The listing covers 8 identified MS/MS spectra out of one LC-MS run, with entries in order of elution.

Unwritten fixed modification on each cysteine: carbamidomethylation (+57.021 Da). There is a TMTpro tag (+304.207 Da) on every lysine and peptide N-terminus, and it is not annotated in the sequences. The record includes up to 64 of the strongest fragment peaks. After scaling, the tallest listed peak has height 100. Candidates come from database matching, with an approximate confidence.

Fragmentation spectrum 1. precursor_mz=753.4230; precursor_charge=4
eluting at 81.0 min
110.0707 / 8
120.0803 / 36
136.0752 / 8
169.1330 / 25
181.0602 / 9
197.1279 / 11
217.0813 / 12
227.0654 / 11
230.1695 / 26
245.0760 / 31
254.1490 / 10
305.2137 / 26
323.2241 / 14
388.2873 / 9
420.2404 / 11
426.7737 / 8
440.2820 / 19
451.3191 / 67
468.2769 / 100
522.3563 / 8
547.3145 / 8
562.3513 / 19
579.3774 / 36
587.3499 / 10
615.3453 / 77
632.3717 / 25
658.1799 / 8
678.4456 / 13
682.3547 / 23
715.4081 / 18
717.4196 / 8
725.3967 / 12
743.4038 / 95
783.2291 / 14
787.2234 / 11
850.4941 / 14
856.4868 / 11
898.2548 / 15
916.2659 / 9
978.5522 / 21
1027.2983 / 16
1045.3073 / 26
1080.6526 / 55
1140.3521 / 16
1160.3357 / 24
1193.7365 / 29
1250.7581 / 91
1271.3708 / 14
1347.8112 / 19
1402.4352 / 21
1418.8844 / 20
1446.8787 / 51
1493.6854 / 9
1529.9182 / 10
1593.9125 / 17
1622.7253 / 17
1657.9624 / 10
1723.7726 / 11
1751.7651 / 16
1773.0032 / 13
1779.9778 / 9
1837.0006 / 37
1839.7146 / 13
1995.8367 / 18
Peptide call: KDIDLGPVM[Oxidation]EGGPVGAGDVQK
Certainty: 99%
Runners-up: none
Mods: oxidation on M9
Precursor mass error: +0.1 ppm
Measured neutral mass: 3009.663 Da
Fragment matches:
mz,ion
1250.7581,b(6)
451.3191,y(1)
1080.6526,b(4)
1446.8787,b(8)
1837.0006,b(12)
579.3774,y(2)
1193.7365,b(5)
305.2137,tag ion
978.5522,y(7)
1418.8844,a(8)
1347.8112,b(7)
562.3513,y(2)-NH3
1593.9125,b(9)
850.4941,y(5)
1773.0032,b(12)-CH4SO
678.4456,y(3)
1529.9182,b(9)-CH4SO
254.1490,internal GPV
1779.9778,b(11)
426.7737,b(2)++

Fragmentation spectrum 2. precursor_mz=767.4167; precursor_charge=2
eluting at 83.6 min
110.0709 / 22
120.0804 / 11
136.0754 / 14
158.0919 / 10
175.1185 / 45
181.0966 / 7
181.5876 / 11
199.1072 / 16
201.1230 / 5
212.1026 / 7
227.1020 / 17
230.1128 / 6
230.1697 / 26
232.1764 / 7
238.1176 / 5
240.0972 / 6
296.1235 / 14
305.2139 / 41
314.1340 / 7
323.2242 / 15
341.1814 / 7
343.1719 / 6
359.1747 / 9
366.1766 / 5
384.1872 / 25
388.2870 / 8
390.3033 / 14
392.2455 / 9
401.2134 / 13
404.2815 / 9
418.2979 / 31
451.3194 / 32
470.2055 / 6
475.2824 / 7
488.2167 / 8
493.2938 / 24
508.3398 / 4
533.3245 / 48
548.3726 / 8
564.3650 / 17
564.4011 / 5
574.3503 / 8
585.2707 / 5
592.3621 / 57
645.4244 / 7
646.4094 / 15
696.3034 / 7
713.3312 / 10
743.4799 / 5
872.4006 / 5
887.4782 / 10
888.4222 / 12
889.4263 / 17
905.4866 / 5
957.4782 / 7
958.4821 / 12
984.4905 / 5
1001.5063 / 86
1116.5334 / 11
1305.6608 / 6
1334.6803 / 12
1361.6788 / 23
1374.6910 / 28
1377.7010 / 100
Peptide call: LDIPTGMTPER
Certainty: 99%
Runners-up: none
Mods: only the fixed ones
Precursor mass error: -0.3 ppm
Measured neutral mass: 1532.819 Da
Fragment matches:
mz,ion
1001.5063,y(9)
533.3245,b(2)
175.1185,y(1)
305.2139,tag ion
418.2979,b(1)
384.1872,y(3)-NH3
646.4094,b(3)
390.3033,a(1)
401.2134,y(3)
888.4222,y(8)
1116.5334,y(10)
158.0919,y(1)-NH3
488.2167,internal PTGMT
585.2707,internal PTGMTP

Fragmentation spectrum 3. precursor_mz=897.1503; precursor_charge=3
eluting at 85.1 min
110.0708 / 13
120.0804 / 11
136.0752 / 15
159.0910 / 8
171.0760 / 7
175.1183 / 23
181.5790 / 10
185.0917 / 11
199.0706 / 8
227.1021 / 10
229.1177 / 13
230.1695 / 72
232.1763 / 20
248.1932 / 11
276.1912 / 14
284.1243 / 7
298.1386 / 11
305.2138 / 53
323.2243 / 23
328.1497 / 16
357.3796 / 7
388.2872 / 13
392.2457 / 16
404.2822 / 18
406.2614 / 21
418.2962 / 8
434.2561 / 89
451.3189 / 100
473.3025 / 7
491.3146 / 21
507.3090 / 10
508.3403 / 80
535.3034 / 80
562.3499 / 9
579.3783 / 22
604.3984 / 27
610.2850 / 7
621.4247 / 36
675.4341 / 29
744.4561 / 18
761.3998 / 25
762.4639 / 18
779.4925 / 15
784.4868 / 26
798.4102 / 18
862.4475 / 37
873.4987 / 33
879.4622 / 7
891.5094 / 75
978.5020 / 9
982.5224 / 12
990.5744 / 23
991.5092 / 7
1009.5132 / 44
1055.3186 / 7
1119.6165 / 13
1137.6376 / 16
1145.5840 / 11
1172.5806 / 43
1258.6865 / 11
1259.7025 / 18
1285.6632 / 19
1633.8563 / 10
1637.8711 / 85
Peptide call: VSIASEVESTASSPSSSSLQK
Certainty: 99%
Runners-up: none
Mods: only the fixed ones
Precursor mass error: -0.9 ppm
Measured neutral mass: 2688.429 Da
Fragment matches:
mz,ion
451.3189,y(1)
891.5094,b(6)
305.2138,tag ion
873.4987,b(6)-H2O
675.4341,b(4)
604.3984,b(3)
990.5744,b(7)
579.3783,y(2)
491.3146,b(2)
404.2822,b(1)
744.4561,b(5)-H2O
762.4639,b(5)
1137.6376,y(8)
779.4925,y(4)
1119.6165,b(8)
562.3499,y(2)-NH3
473.3025,b(2)-H2O
Probably co-isolated: ETPETFYIGK, charge 2, m/z 897.00; its peaks: y(2) 508.3403, b(2) 535.3034, y(3) 621.4247, b(4) 761.3998, y(4) 784.4868, b(5) 862.4475, b(6) 1009.5132, b(7) 1172.5806, b(8) 1285.6632

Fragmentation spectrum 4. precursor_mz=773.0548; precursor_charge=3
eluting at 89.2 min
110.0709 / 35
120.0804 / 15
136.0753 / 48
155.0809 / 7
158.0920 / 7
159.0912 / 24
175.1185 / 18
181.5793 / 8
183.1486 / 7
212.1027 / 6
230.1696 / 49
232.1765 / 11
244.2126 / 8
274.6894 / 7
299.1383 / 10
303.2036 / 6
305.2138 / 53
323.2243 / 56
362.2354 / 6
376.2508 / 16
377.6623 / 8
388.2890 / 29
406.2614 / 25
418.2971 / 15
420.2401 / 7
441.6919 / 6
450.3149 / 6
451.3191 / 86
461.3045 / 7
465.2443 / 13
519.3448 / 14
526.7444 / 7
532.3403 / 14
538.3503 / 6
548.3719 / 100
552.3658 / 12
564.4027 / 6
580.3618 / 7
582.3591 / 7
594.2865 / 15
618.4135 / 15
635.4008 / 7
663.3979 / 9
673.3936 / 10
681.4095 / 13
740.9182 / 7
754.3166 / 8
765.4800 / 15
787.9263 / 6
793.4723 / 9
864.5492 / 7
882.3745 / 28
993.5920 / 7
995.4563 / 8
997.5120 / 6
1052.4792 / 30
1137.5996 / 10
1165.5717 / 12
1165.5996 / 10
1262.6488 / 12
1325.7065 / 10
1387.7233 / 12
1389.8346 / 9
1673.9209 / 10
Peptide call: CECQIGLYYYDPK
Certainty: 99%
Runners-up: none
Mods: only the fixed ones
Precursor mass error: +0.4 ppm
Measured neutral mass: 2316.143 Da
Fragment matches:
mz,ion
548.3719,y(2)
451.3191,y(1)
305.2138,tag ion
136.0753,imm. Y
1052.4792,b(6)
882.3745,b(4)
594.2865,b(2)
465.2443,b(1)
1165.5717,b(7)
663.3979,y(3)
754.3166,b(3)
995.4563,b(5)
274.6894,y(2)++
Probably co-isolated: TIVFVETK, charge 2, m/z 772.98; its peaks: b(2) 519.3448, y(2) 552.3658, b(3) 618.4135, y(3) 681.4095, b(4) 765.4800, b(5) 864.5492, b(6) 993.5920

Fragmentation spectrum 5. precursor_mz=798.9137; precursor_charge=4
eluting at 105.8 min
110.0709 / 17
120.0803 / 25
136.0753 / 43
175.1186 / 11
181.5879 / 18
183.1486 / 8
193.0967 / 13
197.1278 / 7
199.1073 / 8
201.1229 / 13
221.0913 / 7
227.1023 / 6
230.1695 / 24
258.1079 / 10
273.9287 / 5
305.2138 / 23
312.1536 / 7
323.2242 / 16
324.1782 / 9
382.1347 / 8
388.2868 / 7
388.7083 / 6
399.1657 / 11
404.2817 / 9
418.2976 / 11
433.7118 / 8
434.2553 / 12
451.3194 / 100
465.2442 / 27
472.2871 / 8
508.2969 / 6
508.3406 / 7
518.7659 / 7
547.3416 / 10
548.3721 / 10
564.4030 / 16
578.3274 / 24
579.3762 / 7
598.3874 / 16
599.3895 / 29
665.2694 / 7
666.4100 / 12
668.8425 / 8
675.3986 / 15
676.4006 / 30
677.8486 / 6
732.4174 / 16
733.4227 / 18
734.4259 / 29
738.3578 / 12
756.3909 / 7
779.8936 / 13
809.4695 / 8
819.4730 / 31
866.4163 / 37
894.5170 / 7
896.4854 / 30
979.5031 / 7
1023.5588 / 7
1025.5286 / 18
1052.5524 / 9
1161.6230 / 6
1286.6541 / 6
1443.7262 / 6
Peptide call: CLCQLGAEVTVVPWDHELDSQK
Certainty: 99%
Runners-up: none
Mods: only the fixed ones
Precursor mass error: +0.5 ppm
Measured neutral mass: 3191.626 Da
Fragment matches:
mz,ion
451.3194,y(1)
866.4163,b(4)
465.2442,b(1)
578.3274,b(2)
305.2138,tag ion
110.0709,imm. H
779.8936,y(10)++
666.4100,y(3)
738.3578,b(3)
399.1657,internal PWD
258.1079,internal GAE
382.1347,internal DHE
665.2694,internal PWDHE
979.5031,b(5)
579.3762,y(2)
894.5170,y(5)
1023.5588,y(6)
1443.7262,y(9)-H2O

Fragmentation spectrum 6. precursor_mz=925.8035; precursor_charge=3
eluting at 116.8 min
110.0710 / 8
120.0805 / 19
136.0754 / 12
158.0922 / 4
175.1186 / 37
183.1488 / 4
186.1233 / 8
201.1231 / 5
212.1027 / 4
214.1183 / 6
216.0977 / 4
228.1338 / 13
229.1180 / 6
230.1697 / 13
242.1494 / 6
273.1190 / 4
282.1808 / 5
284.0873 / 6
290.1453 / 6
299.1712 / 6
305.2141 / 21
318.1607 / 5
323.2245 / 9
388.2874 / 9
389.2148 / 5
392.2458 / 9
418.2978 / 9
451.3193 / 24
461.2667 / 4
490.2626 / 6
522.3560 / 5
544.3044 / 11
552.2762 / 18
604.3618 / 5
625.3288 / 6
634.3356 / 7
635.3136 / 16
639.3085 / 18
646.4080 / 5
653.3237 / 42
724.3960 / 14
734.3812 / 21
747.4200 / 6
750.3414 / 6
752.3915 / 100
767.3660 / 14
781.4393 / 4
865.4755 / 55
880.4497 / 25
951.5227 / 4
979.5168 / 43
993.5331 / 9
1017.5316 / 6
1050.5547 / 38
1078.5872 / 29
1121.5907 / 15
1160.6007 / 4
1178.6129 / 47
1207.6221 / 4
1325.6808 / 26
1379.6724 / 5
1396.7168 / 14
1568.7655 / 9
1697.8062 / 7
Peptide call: SCTVLNVEGDAFGAGLLQSYVDR
Certainty: 99%
Runners-up: none
Mods: only the fixed ones
Precursor mass error: +0.6 ppm
Measured neutral mass: 2774.389 Da
Fragment matches:
mz,ion
752.3915,b(4)
865.4755,b(5)
1178.6129,y(11)
979.5168,b(6)
653.3237,b(3)
1050.5547,y(9)
175.1186,y(1)
1078.5872,b(7)
1325.6808,y(12)
880.4497,y(7)
734.3812,b(4)-H2O
305.2141,tag ion
120.0805,imm. F
639.3085,y(5)
552.2762,b(2)
635.3136,b(3)-H2O
1121.5907,y(10)
1396.7168,y(13)
724.3960,a(4)
767.3660,y(6)
228.1338,internal LN
136.0754,imm. Y
1568.7655,y(15)
993.5331,y(8)
392.2458,b(1)
186.1233,internal NV-CO
1697.8062,y(16)
290.1453,y(2)
625.3288,a(3)
299.1712,internal GAGL
229.1180,internal VE
242.1494,internal LQ
750.3414,y(6)-NH3
214.1183,internal NV
1379.6724,b(10)
389.2148,y(3)
201.1231,internal TV
158.0922,y(1)-NH3
951.5227,a(6)
1207.6221,b(8)
1160.6007,y(11)-H2O
216.0977,internal QS
273.1190,y(2)-NH3

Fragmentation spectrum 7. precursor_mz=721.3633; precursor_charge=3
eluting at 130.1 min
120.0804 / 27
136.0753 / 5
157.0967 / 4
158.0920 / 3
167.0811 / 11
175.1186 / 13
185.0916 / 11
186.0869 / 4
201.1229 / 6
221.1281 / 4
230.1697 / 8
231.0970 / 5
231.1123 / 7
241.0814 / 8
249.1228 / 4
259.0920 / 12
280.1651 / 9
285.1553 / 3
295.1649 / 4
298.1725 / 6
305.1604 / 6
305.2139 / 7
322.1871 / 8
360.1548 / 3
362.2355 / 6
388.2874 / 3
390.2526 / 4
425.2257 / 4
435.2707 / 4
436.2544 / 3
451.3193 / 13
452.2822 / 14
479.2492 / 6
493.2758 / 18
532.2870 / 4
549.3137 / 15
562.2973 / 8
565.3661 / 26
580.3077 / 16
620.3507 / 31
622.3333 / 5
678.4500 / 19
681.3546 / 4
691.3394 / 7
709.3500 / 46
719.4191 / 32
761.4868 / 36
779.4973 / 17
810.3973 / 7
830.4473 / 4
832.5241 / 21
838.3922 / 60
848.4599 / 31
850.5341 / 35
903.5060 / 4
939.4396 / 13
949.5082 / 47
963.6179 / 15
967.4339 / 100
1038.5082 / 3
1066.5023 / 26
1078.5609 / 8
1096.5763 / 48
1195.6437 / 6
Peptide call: GMSEEEVFTEVANLFR
Certainty: 99%
Runners-up: none
Mods: only the fixed ones
Precursor mass error: -0.2 ppm
Measured neutral mass: 2161.068 Da
Fragment matches:
mz,ion
967.4339,b(6)
838.3922,b(5)
1096.5763,y(9)
949.5082,y(8)
709.3500,b(4)
719.4191,y(6)
620.3507,y(5)
848.4599,y(7)
120.0804,imm. F
1066.5023,b(7)
493.2758,b(2)
580.3077,b(3)
549.3137,y(4)
939.4396,a(6)
175.1186,y(1)
259.0920,internal EE
322.1871,y(2)
241.0814,internal EE-H2O
1078.5609,y(9)-H2O
562.2973,b(3)-H2O
691.3394,b(4)-H2O
305.2139,tag ion
231.1123,internal FT-H2O
810.3973,a(5)
1195.6437,y(10)
362.2355,b(1)
305.1604,y(2)-NH3
231.0970,internal TE
681.3546,a(4)
830.4473,y(7)-H2O
249.1228,internal FT
532.2870,y(4)-NH3
435.2707,y(3)
186.0869,internal AN
221.1281,internal FT-CO
158.0920,y(1)-NH3
285.1553,internal VAN
1038.5082,a(7)

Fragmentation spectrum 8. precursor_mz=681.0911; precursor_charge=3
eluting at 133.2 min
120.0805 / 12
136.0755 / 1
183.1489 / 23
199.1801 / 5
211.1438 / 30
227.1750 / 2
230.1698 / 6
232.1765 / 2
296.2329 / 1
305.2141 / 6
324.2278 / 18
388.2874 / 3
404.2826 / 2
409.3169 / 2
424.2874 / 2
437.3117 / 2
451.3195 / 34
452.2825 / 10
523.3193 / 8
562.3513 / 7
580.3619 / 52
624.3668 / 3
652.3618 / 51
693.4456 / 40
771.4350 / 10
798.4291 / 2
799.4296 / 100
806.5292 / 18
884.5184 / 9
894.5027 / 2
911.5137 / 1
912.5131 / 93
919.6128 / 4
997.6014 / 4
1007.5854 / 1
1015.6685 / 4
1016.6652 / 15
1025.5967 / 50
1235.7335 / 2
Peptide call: FAEFLLPLLIEK
Certainty: 99%
Runners-up: none
Mods: only the fixed ones
Precursor mass error: -0.3 ppm
Measured neutral mass: 2040.251 Da
Fragment matches:
mz,ion
799.4296,b(4)
912.5131,b(5)
580.3619,y(2)
652.3618,b(3)
1025.5967,b(6)
693.4456,y(3)
451.3195,y(1)
211.1438,internal LP
183.1489,internal LP-CO
324.2278,internal LLP
806.5292,y(4)
1016.6652,y(6)
120.0805,imm. F
771.4350,a(4)
452.2825,b(1)
884.5184,a(5)
523.3193,b(2)
562.3513,y(2)-H2O
305.2141,tag ion
199.1801,internal LL-CO
919.6128,y(5)
997.6014,a(6)
624.3668,a(3)
227.1750,internal LL
424.2874,a(1)
437.3117,internal LLPL
1235.7335,b(8)
894.5027,b(5)-H2O
1007.5854,b(6)-H2O

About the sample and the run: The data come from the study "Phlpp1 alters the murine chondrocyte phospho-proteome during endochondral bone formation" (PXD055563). The sample comes from Mus musculus. Recorded for this sample: material: chondrocytes; extract: total protein (unenriched); fraction: 03. The proteins had been digested by trypsin. For these measurements the instrument was Orbitrap Fusion Lumos.